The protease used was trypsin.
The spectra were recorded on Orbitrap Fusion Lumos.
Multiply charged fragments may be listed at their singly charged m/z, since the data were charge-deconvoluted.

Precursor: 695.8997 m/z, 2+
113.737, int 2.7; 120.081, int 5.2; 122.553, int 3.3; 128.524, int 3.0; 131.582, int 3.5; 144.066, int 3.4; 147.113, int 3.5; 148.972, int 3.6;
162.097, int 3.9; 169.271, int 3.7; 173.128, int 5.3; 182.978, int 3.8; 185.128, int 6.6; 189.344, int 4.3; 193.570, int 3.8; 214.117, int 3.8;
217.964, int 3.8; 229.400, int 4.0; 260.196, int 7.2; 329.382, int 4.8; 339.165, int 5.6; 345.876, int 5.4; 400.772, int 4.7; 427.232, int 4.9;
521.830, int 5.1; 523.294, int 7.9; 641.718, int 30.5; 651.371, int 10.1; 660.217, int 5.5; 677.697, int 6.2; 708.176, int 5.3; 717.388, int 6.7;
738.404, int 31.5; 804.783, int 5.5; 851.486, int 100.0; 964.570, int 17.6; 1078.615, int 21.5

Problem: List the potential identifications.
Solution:
* LAQNILSYLDLK (high, 99%)

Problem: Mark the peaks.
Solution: 851.486 y7 | 738.404 y6 | 1078.615 y9 | 964.570 y8 | 651.371 y5 | 260.196 y2 | 185.128 b2 | 427.232 b4 | 147.113 y1